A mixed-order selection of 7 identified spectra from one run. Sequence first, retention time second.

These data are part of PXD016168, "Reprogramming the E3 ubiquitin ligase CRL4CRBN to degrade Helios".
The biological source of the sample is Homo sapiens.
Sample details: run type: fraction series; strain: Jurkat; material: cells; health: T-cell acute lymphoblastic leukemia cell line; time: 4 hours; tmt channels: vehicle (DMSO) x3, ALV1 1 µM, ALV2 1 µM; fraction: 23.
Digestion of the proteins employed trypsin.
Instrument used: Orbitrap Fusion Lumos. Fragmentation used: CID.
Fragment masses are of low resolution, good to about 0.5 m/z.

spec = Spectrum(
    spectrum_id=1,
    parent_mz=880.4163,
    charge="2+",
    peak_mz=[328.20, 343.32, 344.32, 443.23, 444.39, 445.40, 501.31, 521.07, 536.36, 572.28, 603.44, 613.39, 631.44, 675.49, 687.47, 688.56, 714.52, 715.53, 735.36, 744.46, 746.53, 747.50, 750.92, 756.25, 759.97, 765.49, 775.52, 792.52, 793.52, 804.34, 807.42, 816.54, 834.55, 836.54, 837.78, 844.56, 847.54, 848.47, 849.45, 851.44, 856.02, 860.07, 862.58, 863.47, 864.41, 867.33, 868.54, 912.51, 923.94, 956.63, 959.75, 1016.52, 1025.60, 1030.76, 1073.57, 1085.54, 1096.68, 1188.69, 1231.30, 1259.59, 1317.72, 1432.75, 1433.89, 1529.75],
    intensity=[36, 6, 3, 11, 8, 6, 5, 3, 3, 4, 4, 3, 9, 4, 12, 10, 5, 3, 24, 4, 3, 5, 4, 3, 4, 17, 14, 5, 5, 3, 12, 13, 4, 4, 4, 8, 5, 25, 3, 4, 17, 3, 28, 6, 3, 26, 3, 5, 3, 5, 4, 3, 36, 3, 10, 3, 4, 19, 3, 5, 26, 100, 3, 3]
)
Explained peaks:
328.20 y3+
443.23 y4+
572.28 y5+
735.36 y6+
848.47 y7+
1016.52 y9+
1073.57 y10+
1259.59 y12+
501.31 b3+
687.47 b5+
744.46 b6+
912.51 b8+
1025.60 b9+
1188.69 b10+
1317.72 b11+
1432.75 b12+
1529.75 b13+
849.45 y7+ isotope
1433.89 b12+ isotope
Candidate peptides: {"(tmt)-EAAGEGPALYEDPPD": "confident"}
RT: 83.0 min

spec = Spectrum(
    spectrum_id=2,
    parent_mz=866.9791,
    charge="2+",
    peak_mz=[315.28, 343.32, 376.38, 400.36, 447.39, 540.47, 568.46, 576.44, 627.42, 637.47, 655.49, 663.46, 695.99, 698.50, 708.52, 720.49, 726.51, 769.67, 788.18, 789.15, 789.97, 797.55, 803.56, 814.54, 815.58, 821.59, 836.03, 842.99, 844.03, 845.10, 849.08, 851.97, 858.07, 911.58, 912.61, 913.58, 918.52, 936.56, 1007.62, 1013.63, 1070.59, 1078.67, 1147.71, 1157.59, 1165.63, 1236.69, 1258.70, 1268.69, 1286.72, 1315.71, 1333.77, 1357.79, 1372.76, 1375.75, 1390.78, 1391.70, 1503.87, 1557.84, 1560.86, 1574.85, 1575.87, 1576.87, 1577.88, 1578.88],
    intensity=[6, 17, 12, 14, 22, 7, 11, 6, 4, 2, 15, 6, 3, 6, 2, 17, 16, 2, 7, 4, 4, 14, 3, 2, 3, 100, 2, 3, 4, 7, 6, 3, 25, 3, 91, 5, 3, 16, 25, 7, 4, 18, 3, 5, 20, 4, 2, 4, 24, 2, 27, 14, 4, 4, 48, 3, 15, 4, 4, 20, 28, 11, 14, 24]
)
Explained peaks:
376.38 y1+
447.39 y2+
576.44 y3+
663.46 y4+
720.49 y5+
821.59 y6+
936.56 y7+
1007.62 y8+
1078.67 y9+
1165.63 y10+
1236.69 y11+
1333.77 y12+
1390.78 y13+
695.99 y13++
343.32 b1+
400.36 b2+
568.46 b4+
655.49 b5+
726.51 b6+
797.55 b7+
912.61 b8+
1013.63 b9+
1070.59 b10+
1157.59 b11+
1286.72 b12+
1357.79 b13+
803.56 y6-H2O+
918.52 y7-H2O+
1147.71 y10-H2O+
1315.71 y12-H2O+
1372.76 y13-H2O+
637.47 b5-H2O+
708.52 b6-H2O+
1268.69 b12-H2O+
315.28 a1+
540.47 a4+
627.42 a5+
698.50 a6+
1258.70 a12+
858.07 prec-H2O++
913.58 b8+ isotope
1391.70 y13+ isotope
Candidate peptides: {"(tmt)-LGPASAADTGSEAK(tmt)": "confident"}
RT: 47.5 min

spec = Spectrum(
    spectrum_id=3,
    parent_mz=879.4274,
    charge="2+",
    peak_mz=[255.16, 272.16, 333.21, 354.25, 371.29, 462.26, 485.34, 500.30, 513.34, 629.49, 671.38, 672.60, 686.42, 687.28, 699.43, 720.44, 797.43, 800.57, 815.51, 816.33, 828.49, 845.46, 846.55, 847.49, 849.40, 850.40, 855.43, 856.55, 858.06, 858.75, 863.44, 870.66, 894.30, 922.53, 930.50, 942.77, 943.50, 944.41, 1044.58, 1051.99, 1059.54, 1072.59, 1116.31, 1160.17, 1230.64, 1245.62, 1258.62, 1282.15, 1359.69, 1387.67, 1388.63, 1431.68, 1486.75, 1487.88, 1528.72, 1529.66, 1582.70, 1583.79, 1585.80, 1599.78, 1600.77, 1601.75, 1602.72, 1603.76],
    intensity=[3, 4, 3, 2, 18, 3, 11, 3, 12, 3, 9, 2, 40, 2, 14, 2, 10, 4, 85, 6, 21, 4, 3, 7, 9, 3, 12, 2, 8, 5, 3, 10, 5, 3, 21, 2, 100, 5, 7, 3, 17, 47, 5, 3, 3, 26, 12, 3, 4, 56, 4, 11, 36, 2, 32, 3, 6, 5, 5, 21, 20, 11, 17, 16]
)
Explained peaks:
272.16 y2+
371.29 y3+
500.30 y4+
686.42 y5+
815.51 y6+
930.50 y7+
1059.54 y8+
1245.62 y9+
1431.68 y10+
513.34 b2+
699.43 b3+
828.49 b4+
943.50 b5+
1072.59 b6+
1258.62 b7+
1387.67 b8+
1486.75 b9+
1583.79 b10+
255.16 y2-NH3+
354.25 y3-NH3+
797.43 y6-H2O+
485.34 a2+
671.38 a3+
800.57 a4+
1044.58 a6+
1230.64 a7+
1359.69 a8+
870.66 prec-H2O++
687.28 y5+ isotope
816.33 y6+ isotope
944.41 b5+ isotope
1388.63 b8+ isotope
1487.88 b9+ isotope
Candidate peptides: {"(tmt)-PWWEDEWEVPR": "confident"}
RT: 179.6 min

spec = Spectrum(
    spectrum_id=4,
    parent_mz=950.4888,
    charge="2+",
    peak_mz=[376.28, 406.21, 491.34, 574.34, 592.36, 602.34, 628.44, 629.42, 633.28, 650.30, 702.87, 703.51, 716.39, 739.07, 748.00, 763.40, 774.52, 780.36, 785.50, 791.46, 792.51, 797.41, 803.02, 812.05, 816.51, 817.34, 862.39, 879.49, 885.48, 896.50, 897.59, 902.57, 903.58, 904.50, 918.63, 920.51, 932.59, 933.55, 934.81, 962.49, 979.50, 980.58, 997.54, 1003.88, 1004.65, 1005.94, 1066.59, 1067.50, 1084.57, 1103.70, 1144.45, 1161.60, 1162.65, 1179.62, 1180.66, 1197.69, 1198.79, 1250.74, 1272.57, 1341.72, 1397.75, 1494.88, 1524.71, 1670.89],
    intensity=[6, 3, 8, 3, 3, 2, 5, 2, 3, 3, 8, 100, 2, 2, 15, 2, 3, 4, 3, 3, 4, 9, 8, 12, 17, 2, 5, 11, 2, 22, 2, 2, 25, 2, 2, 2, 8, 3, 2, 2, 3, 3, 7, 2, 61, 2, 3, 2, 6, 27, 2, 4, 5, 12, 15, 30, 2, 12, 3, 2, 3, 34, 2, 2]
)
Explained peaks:
376.28 y1+
491.34 y2+
703.51 y4+
816.51 y5+
903.58 y6+
1004.65 y7+
1103.70 y8+
1250.74 y9+
1397.75 y10+
1494.88 y11+
748.00 y11++
812.05 y12++
406.21 b3+
650.30 b5+
797.41 b6+
896.50 b7+
997.54 b8+
1084.57 b9+
1197.69 b10+
1524.71 b13+
885.48 y6-H2O+
803.02 y12-H2O++
633.28 b5-NH3+
780.36 b6-NH3+
879.49 b7-NH3+
979.50 b8-H2O+
1066.59 b9-H2O+
1179.62 b10-H2O+
1180.66 b10-NH3+
817.34 y5+ isotope
897.59 b7+ isotope
904.50 y6+ isotope
1198.79 b10+ isotope
Candidate peptides: {"YNQPFFVTSLPDDK(tmt)": "confident"}
RT: 141.9 min

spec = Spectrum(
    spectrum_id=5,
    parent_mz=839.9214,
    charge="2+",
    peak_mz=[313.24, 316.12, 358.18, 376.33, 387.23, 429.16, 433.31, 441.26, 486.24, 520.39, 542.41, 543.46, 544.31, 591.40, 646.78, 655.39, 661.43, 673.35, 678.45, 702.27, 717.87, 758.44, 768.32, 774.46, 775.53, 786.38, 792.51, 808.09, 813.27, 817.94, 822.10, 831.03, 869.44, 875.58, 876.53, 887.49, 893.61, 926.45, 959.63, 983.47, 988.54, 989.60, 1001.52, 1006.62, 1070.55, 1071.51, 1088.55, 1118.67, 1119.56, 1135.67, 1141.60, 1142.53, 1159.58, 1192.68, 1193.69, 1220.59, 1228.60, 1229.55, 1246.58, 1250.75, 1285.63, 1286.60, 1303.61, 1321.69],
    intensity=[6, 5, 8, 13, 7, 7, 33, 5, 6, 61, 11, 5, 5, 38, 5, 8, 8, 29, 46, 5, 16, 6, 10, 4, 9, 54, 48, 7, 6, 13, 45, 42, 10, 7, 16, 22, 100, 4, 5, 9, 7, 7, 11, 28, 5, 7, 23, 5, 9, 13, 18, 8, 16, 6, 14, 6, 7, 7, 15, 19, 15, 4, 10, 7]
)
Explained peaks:
376.33 y1+
433.31 y2+
520.39 y3+
591.40 y4+
678.45 y5+
792.51 y6+
893.61 y7+
1006.62 y8+
1135.67 y9+
1250.75 y10+
1321.69 y11+
717.87 y12++
358.18 b3+
429.16 b4+
544.31 b5+
673.35 b6+
786.38 b7+
887.49 b8+
1001.52 b9+
1088.55 b10+
1159.58 b11+
1246.58 b12+
1303.61 b13+
774.46 y6-H2O+
775.53 y6-NH3+
875.58 y7-H2O+
876.53 y7-NH3+
988.54 y8-H2O+
989.60 y8-NH3+
1118.67 y9-NH3+
655.39 b6-H2O+
768.32 b7-H2O+
869.44 b8-H2O+
983.47 b9-H2O+
1070.55 b10-H2O+
1071.51 b10-NH3+
1141.60 b11-H2O+
1228.60 b12-H2O+
1229.55 b12-NH3+
1285.63 b13-H2O+
758.44 a7+
661.43 y5-NH3+ or y11++
831.03 prec-H2O++
Candidate peptides: {"DELADEITNSASGK(tmt)": "confident"}
RT: 61.5 min

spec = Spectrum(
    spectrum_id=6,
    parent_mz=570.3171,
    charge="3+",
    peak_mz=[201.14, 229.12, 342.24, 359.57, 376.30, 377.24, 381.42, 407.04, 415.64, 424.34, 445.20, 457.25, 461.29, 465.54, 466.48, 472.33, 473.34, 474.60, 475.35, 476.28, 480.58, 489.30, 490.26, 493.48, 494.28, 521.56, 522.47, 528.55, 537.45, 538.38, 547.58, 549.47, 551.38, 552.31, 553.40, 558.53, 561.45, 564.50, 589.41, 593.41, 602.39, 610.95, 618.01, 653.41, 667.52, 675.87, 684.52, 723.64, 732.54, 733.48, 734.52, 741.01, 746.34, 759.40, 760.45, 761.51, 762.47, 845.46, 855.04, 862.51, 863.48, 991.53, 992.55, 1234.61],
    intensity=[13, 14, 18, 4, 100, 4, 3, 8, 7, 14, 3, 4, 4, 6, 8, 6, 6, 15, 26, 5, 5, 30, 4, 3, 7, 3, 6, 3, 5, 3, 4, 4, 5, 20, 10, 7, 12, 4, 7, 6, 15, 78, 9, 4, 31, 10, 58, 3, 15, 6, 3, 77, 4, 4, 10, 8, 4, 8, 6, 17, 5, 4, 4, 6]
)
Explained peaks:
376.30 y1+
475.35 y2+
589.41 y3+
424.34 y5++
610.95 y8++
684.52 y9++
741.01 y10++
229.12 b2+
342.24 b3+
489.30 b4+
862.51 b7+
991.53 b8+
1234.61 b10+
618.01 b10++
667.52 b11++
201.14 a2+
461.29 a4+
675.87 y9-NH3++ or y9-H2O++
377.24 y1+ isotope
476.28 y2+ isotope
490.26 b4+ isotope
863.48 b7+ isotope
Candidate peptides: {"DILFPYIEENVK(tmt)": "confident"}
RT: 180.8 min

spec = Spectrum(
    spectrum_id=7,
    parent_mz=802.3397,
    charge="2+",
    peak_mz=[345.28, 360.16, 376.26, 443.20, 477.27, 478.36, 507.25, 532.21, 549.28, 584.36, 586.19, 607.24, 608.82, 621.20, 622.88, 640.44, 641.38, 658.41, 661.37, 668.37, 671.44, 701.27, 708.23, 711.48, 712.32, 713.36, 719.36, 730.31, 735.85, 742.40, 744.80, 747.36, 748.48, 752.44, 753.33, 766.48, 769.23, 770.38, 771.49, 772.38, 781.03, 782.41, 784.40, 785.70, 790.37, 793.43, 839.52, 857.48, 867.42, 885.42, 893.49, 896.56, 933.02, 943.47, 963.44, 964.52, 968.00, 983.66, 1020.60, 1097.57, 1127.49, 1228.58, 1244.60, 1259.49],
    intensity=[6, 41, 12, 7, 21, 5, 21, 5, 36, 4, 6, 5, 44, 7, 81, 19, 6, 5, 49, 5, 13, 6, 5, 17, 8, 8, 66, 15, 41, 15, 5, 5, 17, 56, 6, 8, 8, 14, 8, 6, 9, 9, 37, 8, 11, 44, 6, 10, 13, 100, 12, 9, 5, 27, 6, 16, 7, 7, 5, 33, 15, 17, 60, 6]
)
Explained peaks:
360.16 y3+
507.25 y4+
719.36 y6+
943.47 y8+
1259.49 y12+
345.28 b1+
661.37 b5+
748.48 b6+
885.42 b7+
1097.57 b9+
1244.60 b10+
622.88 b10++
671.44 b11++
735.85 b12++
701.27 y6-H2O+
730.31 b6-H2O+
867.42 b7-H2O+
964.52 b8-H2O+
857.48 a7+
549.28 b9++ or y10-H2O++
793.43 prec-H2O++
Candidate peptides: {"(tmt)-DGSGDSHPDFPED": "confident"}
RT: 31.7 min